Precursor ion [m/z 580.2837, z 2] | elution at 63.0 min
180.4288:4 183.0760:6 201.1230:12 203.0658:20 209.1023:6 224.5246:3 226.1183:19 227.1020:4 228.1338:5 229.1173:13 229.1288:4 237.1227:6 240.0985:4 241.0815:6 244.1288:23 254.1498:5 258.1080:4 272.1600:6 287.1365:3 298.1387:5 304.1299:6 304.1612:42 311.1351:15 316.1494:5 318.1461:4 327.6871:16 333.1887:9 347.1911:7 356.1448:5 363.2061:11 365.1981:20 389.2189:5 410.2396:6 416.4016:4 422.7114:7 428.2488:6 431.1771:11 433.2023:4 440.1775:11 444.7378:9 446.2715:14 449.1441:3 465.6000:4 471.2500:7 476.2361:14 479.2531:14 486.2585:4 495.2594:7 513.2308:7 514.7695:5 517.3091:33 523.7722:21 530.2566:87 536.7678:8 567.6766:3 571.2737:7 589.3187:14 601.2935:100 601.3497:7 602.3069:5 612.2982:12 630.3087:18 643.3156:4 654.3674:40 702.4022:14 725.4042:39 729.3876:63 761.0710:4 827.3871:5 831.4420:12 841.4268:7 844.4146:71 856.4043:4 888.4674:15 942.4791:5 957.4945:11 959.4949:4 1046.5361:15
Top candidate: SDIDKAPEER
Estimated probability: 99%
Also possible: none
Chemical formula: C47H78N14O20 | Theoretical neutral mass: 1158.5517 Da | Precursor error: +1.0 ppm | Bonds covered: 8 of 9 | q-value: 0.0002 | From protein: Elongation factor Tu (tuf, Q8KAH0) | Location: 48-57 | Taxon: Chlorobaculum tepidum | Measured neutral mass: 1158.553 Da
Explained peaks:
* 201.12 = internal-DI-CO
* 203.07 = b2
* 227.10 = internal-PE
* 229.12 = internal-DI
* 244.13 = internal-DK
* 287.14 = y2-NH3
* 298.14 = b3-H2O
* 304.16 = y2
* 316.15 = b3
* 356.14 = internal-PEE
* 365.20 = y6++
* 422.71 = y7++
* 428.25 = internal-IDKA
* 431.18 = b4
* 433.20 = y3
* 479.25 = y8++
* 513.23 = y4-NH3
* 530.26 = y4
* 536.77 = y9++
* 571.27 = prec-H2O++
* 601.29 = y5
* 612.30 = b6-H2O
* 630.31 = b6
* 729.39 = y6
* 827.39 = y7-NH3
* 844.41 = y7
* 856.40 = b8
* 957.49 = y8

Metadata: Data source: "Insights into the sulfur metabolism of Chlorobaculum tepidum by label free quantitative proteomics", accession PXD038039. The sample was prepared from Chlorobaculum tepidum TLS. Sample conditions: material: whole cell lysate; time: 20 hours post incubation. Protease for the digest: trypsin. Fragmented by HCD.